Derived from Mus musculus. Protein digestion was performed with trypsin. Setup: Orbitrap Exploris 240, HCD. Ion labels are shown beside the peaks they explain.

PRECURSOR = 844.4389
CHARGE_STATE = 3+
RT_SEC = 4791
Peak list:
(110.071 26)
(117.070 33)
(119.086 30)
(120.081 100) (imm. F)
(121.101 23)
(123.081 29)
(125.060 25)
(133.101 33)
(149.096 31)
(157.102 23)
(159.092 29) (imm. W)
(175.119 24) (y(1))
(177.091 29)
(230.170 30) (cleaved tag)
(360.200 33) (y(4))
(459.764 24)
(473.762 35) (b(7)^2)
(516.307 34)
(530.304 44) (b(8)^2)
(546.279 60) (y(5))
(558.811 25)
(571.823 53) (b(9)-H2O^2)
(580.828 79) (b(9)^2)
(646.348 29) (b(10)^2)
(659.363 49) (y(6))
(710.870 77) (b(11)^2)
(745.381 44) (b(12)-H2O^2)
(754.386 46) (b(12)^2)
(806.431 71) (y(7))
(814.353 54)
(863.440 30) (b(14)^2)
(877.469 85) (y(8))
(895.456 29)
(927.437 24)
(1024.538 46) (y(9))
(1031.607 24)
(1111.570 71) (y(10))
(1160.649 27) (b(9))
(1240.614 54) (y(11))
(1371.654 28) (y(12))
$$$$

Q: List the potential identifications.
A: [TMT6plex]-DRLSASSLTMESFAFLWAGGR
Confidence in the match: 0.99
Alternatives: none

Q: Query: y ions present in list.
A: y1, y4, y5, y6, y7, y8, y9, y10, y11 and y12.

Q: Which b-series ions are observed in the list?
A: b7, b8, b9, b10, b11, b12 and b14.

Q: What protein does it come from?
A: Heterogeneous nuclear ribonucleoprotein U (Hnrnpu, Q8VEK3), residues 280 to 300.

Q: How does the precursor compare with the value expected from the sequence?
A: The calculated value is m/z 844.4353, and the resulting error is +4.2 ppm.